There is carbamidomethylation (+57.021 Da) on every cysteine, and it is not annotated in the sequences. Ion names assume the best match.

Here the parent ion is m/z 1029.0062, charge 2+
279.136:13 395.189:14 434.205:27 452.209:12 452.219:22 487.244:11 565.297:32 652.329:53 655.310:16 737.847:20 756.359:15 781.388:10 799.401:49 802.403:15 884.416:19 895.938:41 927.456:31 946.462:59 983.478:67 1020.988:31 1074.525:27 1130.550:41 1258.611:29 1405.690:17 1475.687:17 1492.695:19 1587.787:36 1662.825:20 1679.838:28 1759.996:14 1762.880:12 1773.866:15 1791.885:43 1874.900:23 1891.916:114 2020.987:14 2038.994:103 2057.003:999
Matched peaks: [(395.189, "y(3)"), (452.209, "y(4)"), (565.297, "y(5)"), (652.329, "y(6)"), (799.401, "y(7)"), (927.456, "y(8)"), (1074.525, "y(9)"), (655.310, "b(6)"), (756.359, "b(7)"), (884.416, "b(8)"), (983.478, "b(9)"), (1130.550, "b(10)"), (1258.611, "b(11)"), (1405.690, "b(12)"), (1492.695, "b(13)"), (1662.825, "b(15)"), (895.938, "b(16)²⁺"), (1891.916, "b(17)"), (946.462, "b(17)²⁺"), (434.205, "y(4)-H2O"), (781.388, "y(7)-H2O"), (1475.687, "b(13)-NH3"), (737.847, "b(13)-H2O²⁺"), (1587.787, "b(14)-H2O"), (1773.866, "b(16)-NH3"), (1874.900, "b(17)-NH3"), (2057.003, "precursor")]
Leading candidate: KPDNAETQVFQFSLGQTF
Estimated confidence: 99%
Other contenders: n/a
Modifications: none | Formula: C93H137N23O30 | Monoisotopic mass: 2055.9902 Da | Mass error: +3.7 ppm | Bonds covered: 12 of 17 | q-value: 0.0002 | Observed mass: 2055.998 Da | Stretches of unproven order: K1-E6

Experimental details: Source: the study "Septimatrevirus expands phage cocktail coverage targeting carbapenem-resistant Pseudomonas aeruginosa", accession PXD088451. Proteins were subjected to digestion with trypsin. The spectra were recorded on timsTOF HT.